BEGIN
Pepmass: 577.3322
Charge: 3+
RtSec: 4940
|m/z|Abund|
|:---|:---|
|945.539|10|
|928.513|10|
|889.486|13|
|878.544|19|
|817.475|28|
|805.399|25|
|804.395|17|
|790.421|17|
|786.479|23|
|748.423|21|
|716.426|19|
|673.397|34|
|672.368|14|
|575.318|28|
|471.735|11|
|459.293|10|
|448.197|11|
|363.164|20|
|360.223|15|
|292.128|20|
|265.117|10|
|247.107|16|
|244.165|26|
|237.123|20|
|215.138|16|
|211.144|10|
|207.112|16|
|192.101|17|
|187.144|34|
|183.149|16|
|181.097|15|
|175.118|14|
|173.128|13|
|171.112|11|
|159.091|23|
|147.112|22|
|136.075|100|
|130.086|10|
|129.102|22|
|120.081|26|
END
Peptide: YQAVLPIQTGSLVAAAK (99%)
Mods: none
Precursor mass error: -1.5 ppm
Matched intensity: 41%
Bond coverage: 10 of 16
Protein's organism: Homo sapiens
Measured neutral mass: 1728.975 Da
Residues whose order the peaks leave open: Y1-Q2, V4-L5, G10-L12
Identified fragments: y1-H2O 129.102 | y1-NH3 130.086 | immonium Y 136.075 | y1 147.112 | b2 292.128 | y4 360.223 | b3 363.164 | y5 459.293 | b5 575.318 | b6 672.368 | y8 716.426 | y9 817.475 | y10-NH3 928.513 | y10 945.539

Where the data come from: Biological source: Homo sapiens. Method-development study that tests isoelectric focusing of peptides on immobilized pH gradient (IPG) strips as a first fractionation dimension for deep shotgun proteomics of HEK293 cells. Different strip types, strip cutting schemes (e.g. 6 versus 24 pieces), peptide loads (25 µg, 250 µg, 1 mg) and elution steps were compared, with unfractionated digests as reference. Conditions of this sample: run type: fraction series; strain: HEK293; material: cells; dose: 1 mg peptide; fraction: 06. Digestion was done with trypsin. Fragmentation: HCD.